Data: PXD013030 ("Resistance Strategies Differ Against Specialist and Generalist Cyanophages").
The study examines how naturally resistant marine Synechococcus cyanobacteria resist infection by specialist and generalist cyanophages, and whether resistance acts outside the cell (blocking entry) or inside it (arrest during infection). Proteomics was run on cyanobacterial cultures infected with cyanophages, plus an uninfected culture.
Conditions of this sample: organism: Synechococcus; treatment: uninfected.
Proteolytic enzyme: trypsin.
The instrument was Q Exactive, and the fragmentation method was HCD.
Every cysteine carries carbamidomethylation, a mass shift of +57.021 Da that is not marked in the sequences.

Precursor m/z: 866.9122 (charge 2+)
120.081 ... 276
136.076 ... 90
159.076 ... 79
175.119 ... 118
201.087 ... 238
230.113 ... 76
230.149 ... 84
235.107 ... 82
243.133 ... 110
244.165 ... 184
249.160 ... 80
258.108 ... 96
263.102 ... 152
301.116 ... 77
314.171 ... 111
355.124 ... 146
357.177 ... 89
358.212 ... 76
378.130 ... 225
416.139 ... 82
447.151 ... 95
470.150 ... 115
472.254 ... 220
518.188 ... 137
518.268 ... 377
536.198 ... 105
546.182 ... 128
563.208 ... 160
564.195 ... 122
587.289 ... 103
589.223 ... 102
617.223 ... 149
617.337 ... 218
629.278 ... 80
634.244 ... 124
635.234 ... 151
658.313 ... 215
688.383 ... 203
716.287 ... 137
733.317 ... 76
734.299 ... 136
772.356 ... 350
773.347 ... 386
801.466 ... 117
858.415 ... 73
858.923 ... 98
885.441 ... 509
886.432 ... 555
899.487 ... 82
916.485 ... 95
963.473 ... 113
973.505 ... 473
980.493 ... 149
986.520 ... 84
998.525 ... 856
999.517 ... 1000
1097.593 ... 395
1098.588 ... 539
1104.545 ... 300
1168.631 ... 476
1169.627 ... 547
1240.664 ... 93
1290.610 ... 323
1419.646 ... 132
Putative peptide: AEIEGEMGDLAVGSQAR (prob. 99%)
Mods: none; Theoretical neutral mass: 1731.8098 Da; Precursor error: +0.0 ppm; Matched intensity: 20%; Bond coverage: 9 of 16; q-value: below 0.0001; Measured neutral mass: 1731.810 Da; Order taken from the database: A1-E2, G5-E6, D9-A11, G13-A16
What each peak is:
120.081 ... 276 ?
136.076 ... 90 ?
159.076 ... 79 ?
175.119 ... 118 y1
201.087 ... 238 b2
230.113 ... 76 ?
230.149 ... 84 ?
235.107 ... 82 ?
243.133 ... 110 ?
244.165 ... 184 ?
249.160 ... 80 ?
258.108 ... 96 ?
263.102 ... 152 ?
301.116 ... 77 ?
314.171 ... 111 b3
355.124 ... 146 ?
357.177 ... 89 internal GDLA
358.212 ... 76 ?
378.130 ... 225 ?
416.139 ... 82 ?
447.151 ... 95 internal EGEM
470.150 ... 115 ?
472.254 ... 220 ?
518.188 ... 137 ?
518.268 ... 377 y5
536.198 ... 105 ?
546.182 ... 128 ?
563.208 ... 160 ?
564.195 ... 122 ?
587.289 ... 103 ?
589.223 ... 102 ?
617.223 ... 149 ?
617.337 ... 218 y6
629.278 ... 80 b6
634.244 ... 124 ?
635.234 ... 151 ?
658.313 ... 215 ?
688.383 ... 203 ?
716.287 ... 137 ?
733.317 ... 76 ?
734.299 ... 136 ?
772.356 ... 350 ?
773.347 ... 386 ?
801.466 ... 117 ?
858.415 ... 73 ?
858.923 ... 98 ?
885.441 ... 509 ?
886.432 ... 555 ?
899.487 ... 82 ?
916.485 ... 95 y9
963.473 ... 113 ?
973.505 ... 473 y10
980.493 ... 149 ?
986.520 ... 84 ?
998.525 ... 856 ?
999.517 ... 1000 ?
1097.593 ... 395 ?
1098.588 ... 539 ?
1104.545 ... 300 y11
1168.631 ... 476 ?
1169.627 ... 547 ?
1240.664 ... 93 ?
1290.610 ... 323 y13
1419.646 ... 132 y14